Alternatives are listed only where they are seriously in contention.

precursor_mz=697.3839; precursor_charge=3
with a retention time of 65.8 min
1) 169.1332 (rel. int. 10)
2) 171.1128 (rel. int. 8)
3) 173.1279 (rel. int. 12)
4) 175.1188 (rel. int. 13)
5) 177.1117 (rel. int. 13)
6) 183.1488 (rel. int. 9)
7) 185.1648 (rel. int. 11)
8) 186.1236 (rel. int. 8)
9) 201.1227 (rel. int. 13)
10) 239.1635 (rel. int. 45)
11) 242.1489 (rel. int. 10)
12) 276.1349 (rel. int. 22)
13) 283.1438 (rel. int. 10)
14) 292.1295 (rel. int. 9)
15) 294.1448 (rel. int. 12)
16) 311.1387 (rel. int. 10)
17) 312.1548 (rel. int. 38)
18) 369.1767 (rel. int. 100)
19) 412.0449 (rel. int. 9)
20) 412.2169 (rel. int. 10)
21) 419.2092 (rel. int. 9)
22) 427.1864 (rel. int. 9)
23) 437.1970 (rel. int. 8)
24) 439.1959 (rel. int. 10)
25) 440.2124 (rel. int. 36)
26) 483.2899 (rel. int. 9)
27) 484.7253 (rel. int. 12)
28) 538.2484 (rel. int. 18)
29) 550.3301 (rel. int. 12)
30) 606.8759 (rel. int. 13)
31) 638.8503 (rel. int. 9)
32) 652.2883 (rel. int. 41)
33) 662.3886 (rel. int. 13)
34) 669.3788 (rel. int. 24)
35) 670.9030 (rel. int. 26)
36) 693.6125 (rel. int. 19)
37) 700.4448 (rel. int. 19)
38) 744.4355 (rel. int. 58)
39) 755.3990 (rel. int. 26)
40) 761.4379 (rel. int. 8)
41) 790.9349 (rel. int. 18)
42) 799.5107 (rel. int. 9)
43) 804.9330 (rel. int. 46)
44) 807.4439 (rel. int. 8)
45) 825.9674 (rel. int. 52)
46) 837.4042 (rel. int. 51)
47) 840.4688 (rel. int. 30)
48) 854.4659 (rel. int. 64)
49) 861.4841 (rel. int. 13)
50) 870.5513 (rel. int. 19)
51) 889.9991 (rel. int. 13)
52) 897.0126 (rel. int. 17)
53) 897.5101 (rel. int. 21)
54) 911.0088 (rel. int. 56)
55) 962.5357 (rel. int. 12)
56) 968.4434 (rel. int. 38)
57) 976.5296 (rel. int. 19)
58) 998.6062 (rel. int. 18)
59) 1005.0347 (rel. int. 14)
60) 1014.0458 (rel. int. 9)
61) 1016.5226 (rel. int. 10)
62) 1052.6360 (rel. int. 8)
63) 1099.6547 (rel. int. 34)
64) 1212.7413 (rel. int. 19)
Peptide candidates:
#1 [-17.0265]-QSLGAYFQLTQAVRLGNLK, 99%
Modifications: cyclisation to pyroglutamate on the N-terminus; Backbone bonds with an ion: 11 of 18; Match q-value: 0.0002
Fragment assignments: y6 = 700.44 | y7 = 799.51 | y8 = 870.55 | y9 = 998.61 | y10 = 1099.65 | y10^2 = 550.33 | y11 = 1212.74 | y11^2 = 606.88 | y12^2 = 670.90 | y13^2 = 744.44 | y14^2 = 825.97 | y15^2 = 861.48 | y16^2 = 890.00 | b3 = 312.15 | b4 = 369.18 | b5 = 440.21 | y12-NH3^2 = 662.39 | b3-H2O = 294.14 | a5 = 412.22 | internal LGA = 242.15 | internal GAY = 292.13 | internal YFQ = 439.20

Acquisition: Species of origin: Drosophila melanogaster. Recorded for this sample: material: ovary; extract: streptavidin-enriched biotinylated peptides. Enzymatic digestion was performed using trypsin. Peptides were fragmented with HCD and the spectra were recorded on Orbitrap Eclipse.